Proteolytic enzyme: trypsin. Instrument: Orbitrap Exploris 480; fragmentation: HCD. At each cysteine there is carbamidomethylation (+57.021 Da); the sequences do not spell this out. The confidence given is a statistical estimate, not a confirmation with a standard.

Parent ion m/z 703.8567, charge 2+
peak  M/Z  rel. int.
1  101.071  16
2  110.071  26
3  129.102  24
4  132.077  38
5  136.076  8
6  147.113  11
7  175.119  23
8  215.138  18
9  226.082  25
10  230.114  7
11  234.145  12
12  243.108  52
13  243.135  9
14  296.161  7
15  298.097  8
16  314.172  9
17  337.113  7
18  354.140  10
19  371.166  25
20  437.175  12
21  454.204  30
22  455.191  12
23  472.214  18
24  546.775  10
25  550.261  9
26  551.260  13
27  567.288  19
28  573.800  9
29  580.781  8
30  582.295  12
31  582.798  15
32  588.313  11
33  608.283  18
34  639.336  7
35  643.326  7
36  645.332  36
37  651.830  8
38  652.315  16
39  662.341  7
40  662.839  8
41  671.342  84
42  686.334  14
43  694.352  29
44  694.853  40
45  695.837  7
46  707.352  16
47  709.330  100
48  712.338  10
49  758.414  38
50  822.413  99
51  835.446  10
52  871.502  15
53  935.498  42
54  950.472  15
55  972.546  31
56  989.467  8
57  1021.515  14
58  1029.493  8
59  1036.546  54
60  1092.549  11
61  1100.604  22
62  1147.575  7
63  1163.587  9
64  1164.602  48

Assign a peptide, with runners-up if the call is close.
NQQTILGTM[Oxidation]QTR (high, 99%)

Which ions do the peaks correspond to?
709.330,y6
822.413,y7
1036.546,y9
243.108,b2
1164.602,y10
935.498,y8
694.853,prec-H2O++
758.414,y7-CH4SO
645.332,y6-CH4SO
972.546,y9-CH4SO
454.204,b4-H2O
226.082,b2-NH3
371.166,b3
175.119,y1
1100.604,y10-CH4SO
567.288,b5-H2O
472.214,b4
215.138,internal TI
101.071,imm(Q)
871.502,y8-CH4SO
551.260,y4
455.191,b4-NH3
588.313,y5-CH4SO
354.140,b3-NH3
573.800,y10-H2O++
1147.575,y10-NH3
230.114,internal QT